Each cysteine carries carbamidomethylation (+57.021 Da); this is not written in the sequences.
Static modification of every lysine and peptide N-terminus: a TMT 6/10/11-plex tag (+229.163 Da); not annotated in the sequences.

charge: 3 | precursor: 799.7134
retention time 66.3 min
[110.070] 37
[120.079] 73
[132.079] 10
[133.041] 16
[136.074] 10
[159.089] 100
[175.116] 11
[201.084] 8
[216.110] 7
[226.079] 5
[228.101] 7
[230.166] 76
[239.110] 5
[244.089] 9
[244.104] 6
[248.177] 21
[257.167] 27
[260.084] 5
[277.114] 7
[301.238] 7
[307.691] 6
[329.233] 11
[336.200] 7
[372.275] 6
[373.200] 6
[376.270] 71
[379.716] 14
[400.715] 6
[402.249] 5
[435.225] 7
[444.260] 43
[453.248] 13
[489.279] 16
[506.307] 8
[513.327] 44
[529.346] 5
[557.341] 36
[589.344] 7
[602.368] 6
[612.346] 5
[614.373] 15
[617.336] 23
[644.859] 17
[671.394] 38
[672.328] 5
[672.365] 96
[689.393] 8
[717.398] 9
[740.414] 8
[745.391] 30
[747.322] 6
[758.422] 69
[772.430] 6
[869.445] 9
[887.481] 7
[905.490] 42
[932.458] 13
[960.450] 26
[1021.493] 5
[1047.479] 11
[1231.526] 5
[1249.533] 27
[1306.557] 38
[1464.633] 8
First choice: VDIDQCSSDGWFSGTHK - 99%
Modifications: only the fixed ones
Molecular formula: C98[13C]8H159N25[15N]2O34S
Monoisotopic mass: 2396.1473 Da
Mass error: -12.0 ppm
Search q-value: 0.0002
From protein: Metabotropic glycine receptor (Gpr158, Q8C419)
Position in protein: 313-329
Observed mass: 2396.118 Da
Order taken from the database: Q5-C6, S8-D9
Annotated peaks: imm W at 159.089, b(4) at 672.365, cleaved tag at 230.166, imm F at 120.079, y(1) at 376.270, y(5) at 758.422, y(2) at 513.327, b(2) at 444.260, y(6) at 905.490, y(4) at 671.394, b(10) at 1306.557, imm H at 110.070, b(3) at 557.341, y(2) 2+ at 257.167, b(9) at 1249.533, b(6) at 960.450, imm C(cam) at 133.041, y(3) at 614.373, y(5) 2+ at 379.716, y(6) 2+ at 453.248, a(6) at 932.458, b(7) at 1047.479, b(1) at 329.233, internal DQ at 244.089, y(5)-H2O at 740.414, a(1) at 301.238, y(4) 2+ at 336.200, internal GW-CO at 216.110, y(6)-H2O at 887.481, internal GW at 244.104, y(3) 2+ at 307.691, internal SDG at 260.084, internal TH at 239.110, b(9)-H2O at 1231.526, a(3) at 529.346

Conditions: organism=Mus musculus. The sample: run type: fraction series; material: striatum; mixed conditions: vehicle + L-dopa and sitagliptin + L-dopa; fraction: fraction 07. The peptides come from proteins digested with trypsin. Tandem mass spectra were obtained on Orbitrap Exploris 240 by means of HCD fragmentation.